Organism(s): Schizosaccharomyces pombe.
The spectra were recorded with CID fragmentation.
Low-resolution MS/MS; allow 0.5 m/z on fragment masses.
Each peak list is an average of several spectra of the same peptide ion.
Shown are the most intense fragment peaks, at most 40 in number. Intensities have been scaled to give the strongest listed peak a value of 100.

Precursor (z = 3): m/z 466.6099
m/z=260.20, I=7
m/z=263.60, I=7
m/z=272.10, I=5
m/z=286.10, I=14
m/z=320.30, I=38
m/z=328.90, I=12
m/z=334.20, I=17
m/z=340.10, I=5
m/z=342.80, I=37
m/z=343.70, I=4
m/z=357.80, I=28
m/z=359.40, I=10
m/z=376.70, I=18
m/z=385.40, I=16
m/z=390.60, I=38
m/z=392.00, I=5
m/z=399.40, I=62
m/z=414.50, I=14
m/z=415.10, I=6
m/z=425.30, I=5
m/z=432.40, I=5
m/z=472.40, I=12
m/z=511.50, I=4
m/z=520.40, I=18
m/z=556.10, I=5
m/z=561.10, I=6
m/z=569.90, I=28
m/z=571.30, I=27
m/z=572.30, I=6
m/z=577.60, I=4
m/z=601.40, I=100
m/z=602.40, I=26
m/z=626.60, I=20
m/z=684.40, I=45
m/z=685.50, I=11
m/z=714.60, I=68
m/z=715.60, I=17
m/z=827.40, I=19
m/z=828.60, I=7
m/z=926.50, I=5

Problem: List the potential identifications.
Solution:
1) GHTFQLLELVIK (99%)

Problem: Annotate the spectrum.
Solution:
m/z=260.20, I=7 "y2"
m/z=263.60, I=7 "n/a"
m/z=272.10, I=5 "n/a"
m/z=286.10, I=14 "b5++"
m/z=320.30, I=38 "n/a"
m/z=328.90, I=12 "n/a"
m/z=334.20, I=17 "n/a"
m/z=340.10, I=5 "n/a"
m/z=342.80, I=37 "b6++"
m/z=343.70, I=4 "n/a"
m/z=357.80, I=28 "y6++"
m/z=359.40, I=10 "y3"
m/z=376.70, I=18 "n/a"
m/z=385.40, I=16 "n/a"
m/z=390.60, I=38 "n/a"
m/z=392.00, I=5 "n/a"
m/z=399.40, I=62 "b7++"
m/z=414.50, I=14 "y7++"
m/z=415.10, I=6 "n/a"
m/z=425.30, I=5 "b4-H2O"
m/z=432.40, I=5 "n/a"
m/z=472.40, I=12 "y4"
m/z=511.50, I=4 "b9-H2O++"
m/z=520.40, I=18 "b9++"
m/z=556.10, I=5 "n/a"
m/z=561.10, I=6 "n/a"
m/z=569.90, I=28 "b10++"
m/z=571.30, I=27 "b5"
m/z=572.30, I=6 "b5 isotope"
m/z=577.60, I=4 "n/a"
m/z=601.40, I=100 "y5"
m/z=602.40, I=26 "n/a"
m/z=626.60, I=20 "b11++"
m/z=684.40, I=45 "b6"
m/z=685.50, I=11 "b6 isotope"
m/z=714.60, I=68 "y6"
m/z=715.60, I=17 "y6 isotope"
m/z=827.40, I=19 "n/a"
m/z=828.60, I=7 "n/a"
m/z=926.50, I=5 "b8"

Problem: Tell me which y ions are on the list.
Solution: y2, y3, y4, y5, y6 and y7.

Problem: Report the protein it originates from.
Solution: Putative ribosomal RNA-processing protein 12 (rrp12, Q9C0X8), residues 70 to 81.

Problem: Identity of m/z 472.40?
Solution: You are looking at y4 at m/z 472.40, which corresponds to the last 4 residues (LVIK), charge 1+.